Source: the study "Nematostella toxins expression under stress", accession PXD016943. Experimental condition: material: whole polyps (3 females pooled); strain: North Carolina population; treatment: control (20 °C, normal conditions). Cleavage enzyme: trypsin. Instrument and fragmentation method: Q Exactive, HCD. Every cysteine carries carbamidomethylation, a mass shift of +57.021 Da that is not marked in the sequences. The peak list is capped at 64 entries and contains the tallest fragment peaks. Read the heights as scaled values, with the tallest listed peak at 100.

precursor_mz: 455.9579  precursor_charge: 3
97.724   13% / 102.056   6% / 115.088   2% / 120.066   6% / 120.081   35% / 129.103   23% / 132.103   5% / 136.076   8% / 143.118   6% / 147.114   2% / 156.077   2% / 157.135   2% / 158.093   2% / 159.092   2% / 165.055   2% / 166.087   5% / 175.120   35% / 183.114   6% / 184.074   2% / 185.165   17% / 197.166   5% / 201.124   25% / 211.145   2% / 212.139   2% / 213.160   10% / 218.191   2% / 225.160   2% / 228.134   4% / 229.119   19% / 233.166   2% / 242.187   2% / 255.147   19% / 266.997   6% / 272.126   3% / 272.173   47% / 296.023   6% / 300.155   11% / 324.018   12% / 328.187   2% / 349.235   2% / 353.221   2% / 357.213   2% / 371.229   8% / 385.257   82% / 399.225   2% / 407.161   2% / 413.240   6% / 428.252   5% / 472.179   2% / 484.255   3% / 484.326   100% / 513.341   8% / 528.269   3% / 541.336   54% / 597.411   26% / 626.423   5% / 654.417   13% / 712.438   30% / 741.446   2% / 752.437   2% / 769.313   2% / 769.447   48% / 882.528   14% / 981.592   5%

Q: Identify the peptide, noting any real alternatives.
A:
  KLEGLIDLVIPR, probability 99%

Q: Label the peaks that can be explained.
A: 102.056 = immonium E; 158.093 = y1-NH3; 175.120 = y1; 185.165 = int(LV-CO); 201.124 = int(ID-CO); 211.145 = int(IP); 213.160 = int(LV); 225.160 = b2-NH3; 229.119 = int(ID); 242.187 = b2; 255.147 = y2-NH3; 272.173 = y2; 300.155 = int(LEG); 328.187 = int(DLV); 353.221 = b3-H2O; 371.229 = b3; 385.257 = y3; 399.225 = int(GLID); 413.240 = int(LEGL); 428.252 = b4; 484.326 = y4; 513.341 = a5; 541.336 = b5; 597.411 = y5; 626.423 = a6; 654.417 = b6; 712.438 = y6; 769.447 = b7; 882.528 = b8; 981.592 = b9

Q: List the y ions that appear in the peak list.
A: y1, y2, y3, y4, y5 and y6.

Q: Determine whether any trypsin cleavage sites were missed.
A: 1, on the C-terminal side of K1.